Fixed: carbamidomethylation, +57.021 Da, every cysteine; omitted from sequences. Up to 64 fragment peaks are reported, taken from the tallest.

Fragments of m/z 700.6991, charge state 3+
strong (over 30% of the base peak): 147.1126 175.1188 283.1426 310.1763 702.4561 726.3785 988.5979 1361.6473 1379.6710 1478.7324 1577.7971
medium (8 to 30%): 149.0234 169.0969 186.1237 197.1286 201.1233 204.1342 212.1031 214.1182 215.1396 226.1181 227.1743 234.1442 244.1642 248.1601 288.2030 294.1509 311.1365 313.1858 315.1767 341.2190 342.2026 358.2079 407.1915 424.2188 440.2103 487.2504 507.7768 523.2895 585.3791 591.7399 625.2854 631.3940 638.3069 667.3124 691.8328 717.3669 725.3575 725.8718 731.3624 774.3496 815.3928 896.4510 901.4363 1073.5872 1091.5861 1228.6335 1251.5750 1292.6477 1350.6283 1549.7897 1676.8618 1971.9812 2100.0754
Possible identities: {"KGLGGETRPSHGDSVVVNYK": "99%"}
PTMs: none
Formula: C90H146N28O30
Precursor mass error: -0.2 ppm
Cleavages seen: 10 of 19
Order not shown by the fragments: G4-D13
Assignments: 147.1126 = y1, 169.0969 = b2-NH3, 186.1237 = b2, 310.1763 = y2, 313.1858 = VVN internal, 407.1915 = y3-NH3, 424.2188 = y3, 523.2895 = y4, 638.3069 = b13-NH3²⁺, 731.3624 = b15-NH3²⁺, 901.4363 = y17²⁺, 1292.6477 = b13, 1361.6473 = b14-H2O, 1379.6710 = b14, 1478.7324 = b15, 1577.7971 = b16, 1676.8618 = b17, 1971.9812 = y19, 2100.0754 = p

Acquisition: The sample was taken from Schistosoma mansoni. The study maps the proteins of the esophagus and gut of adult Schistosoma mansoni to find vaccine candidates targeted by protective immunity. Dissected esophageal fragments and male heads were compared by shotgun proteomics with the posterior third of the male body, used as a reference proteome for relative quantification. Experimental condition: material: male posterior third (back end); time: adult, 45 days after mouse infection; sex: male. Digestion: trypsin.